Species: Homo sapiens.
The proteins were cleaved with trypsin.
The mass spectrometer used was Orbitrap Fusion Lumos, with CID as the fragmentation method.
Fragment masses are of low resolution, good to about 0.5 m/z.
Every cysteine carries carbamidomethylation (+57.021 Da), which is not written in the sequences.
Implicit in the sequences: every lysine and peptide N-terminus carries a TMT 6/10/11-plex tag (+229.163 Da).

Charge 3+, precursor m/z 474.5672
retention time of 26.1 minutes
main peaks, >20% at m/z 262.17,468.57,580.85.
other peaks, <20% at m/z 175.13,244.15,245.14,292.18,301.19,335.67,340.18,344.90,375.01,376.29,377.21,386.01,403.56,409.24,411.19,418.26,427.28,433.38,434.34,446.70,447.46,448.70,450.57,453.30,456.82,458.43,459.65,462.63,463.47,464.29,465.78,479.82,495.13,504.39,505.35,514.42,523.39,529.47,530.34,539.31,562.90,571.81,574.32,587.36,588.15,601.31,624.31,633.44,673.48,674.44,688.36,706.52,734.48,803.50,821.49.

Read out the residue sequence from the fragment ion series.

Precursor (3+) at m/z 474.5672: neutral mass 1420.680 Da.

y series read C-terminus first; origin at water plus a proton (19.018):
y2 262.17: +243.15 = a gap that fits D + Q, or E + N, or G + W, or R + S (order open)
y3 377.21: +115.04 = D
y4 464.29: +87.08 = S
y5 601.31: +137.02 = H
y6 688.36: +87.05 = S
From the final y ion to the whole peptide (MH+): 733.33 = a gap that fits F + K(+229.16), or K(+229.16) + M(+15.99), after taking off the terminal +229.16 (order open)

b-ion ladder, read starting at the N-terminus, from a single proton (1.007):
b2 458.43: +457.42 = a gap that fits D + L/I, or E + V, or M + P, or N + N, after taking off the terminal +229.16 (order open)
b3 587.36: +128.93 = E
b4 734.48: +147.12 = F
b5 821.49: +87.01 = S

What the steps support is [457.42 Da]EFSHSD[243.15 Da]; they leave the rest open.

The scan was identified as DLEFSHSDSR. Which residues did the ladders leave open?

[+229.1629]-DL weighs 457.274, for the gap of 457.42.
SR weighs 243.133, for the gap of 243.15.
The whole peptide comes to 1420.679 Da, against 1420.680 measured.

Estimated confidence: firm, 99%
Fragment ions:
  580.85 b8²⁺
  262.17 y2
  468.57 prec-H2O³⁺
  587.36 b3
  571.81 b8-H2O²⁺
  464.29 y4
  821.49 b5
  418.26 y7²⁺
  734.48 b4
  344.90 y6²⁺
  301.19 y5²⁺
  601.31 y5
  523.39 b7²⁺
  458.43 b2
  688.36 y6
  803.50 b5-H2O
  377.21 y3
  539.31 y9²⁺
  292.18 y5-H2O²⁺
  479.82 b6²⁺